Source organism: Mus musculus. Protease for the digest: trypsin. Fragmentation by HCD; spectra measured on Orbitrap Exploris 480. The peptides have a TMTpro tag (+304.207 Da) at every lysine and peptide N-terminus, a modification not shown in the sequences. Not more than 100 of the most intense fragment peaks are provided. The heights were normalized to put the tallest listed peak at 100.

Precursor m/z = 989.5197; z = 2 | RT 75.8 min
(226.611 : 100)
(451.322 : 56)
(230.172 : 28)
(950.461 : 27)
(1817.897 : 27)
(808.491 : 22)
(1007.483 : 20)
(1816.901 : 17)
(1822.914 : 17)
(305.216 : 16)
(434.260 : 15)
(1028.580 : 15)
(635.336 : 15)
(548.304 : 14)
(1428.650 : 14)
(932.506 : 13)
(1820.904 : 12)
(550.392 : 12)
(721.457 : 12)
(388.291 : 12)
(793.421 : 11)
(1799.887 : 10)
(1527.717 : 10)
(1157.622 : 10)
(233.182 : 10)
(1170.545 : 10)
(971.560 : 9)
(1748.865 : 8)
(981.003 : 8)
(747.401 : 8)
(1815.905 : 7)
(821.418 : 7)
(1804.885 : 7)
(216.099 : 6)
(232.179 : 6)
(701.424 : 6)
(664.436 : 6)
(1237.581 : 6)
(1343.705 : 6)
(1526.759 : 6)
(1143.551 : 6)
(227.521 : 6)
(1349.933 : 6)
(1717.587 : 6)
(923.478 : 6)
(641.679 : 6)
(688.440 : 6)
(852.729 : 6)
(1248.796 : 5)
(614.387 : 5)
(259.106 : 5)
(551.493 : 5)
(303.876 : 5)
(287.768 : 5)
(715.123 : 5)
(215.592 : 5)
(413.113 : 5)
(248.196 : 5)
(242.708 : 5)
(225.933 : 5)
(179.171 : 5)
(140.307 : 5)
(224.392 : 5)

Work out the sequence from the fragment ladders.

Neutral precursor mass: 1977.025 Da, from m/z 989.5197 at charge 2+.

y series, C-terminal residue first, counted from water plus a proton (19.018):
y1 451.322: +432.304 = K(+304.21)
y2 550.392: +99.070 = V
y3 664.436: +114.044 = N
y4 721.457: +57.021 = G
y5 808.491: +87.034 = S
y6 971.560: +163.069 = Y
y7 1028.580: +57.020 = G
y8 1157.622: +129.042 = E
y9 1343.705: +186.083 = W
Step from the final y ion to the whole peptide (MH+): 634.33 = an open gap

From the N-terminus, the b series, with one proton (1.007) as its origin:
b1 434.260: +433.253 = E with the terminal +304.21
b2 548.304: +114.044 = N
b3 635.336: +87.032 = S
b4 821.418: +186.082 = W
b5 950.461: +129.043 = E
b6 1007.483: +57.022 = G
b7 1170.545: +163.062 = Y
b ion 1428.650: +258.105 = a gap consistent with E + E
b ion 1527.717: +99.067 = V
From the final b ion to the full peptide (MH+, water subtracted): 432.30 = K(+304.21)

The matching peptide is ENSWEGYSGNVK; 1977.009 Da is its calculated mass.

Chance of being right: 99%
Labelled peaks: 451.32 is y1, 550.39 is y2, 664.44 is y3, 721.46 is y4, 808.49 is y5, 971.56 is y6, 1028.58 is y7, 1157.62 is y8, 1343.71 is y9, 434.26 is b1, 548.30 is b2, 635.34 is b3, 821.42 is b4, 950.46 is b5, 1007.48 is b6, 1170.55 is b7, 1428.65 is b10, 1527.72 is b11, 1526.76 is y11-H2O, 793.42 is a4, 981.00 is precursor-NH3++, 259.11 is internal-SGN, 305.22 is whole tag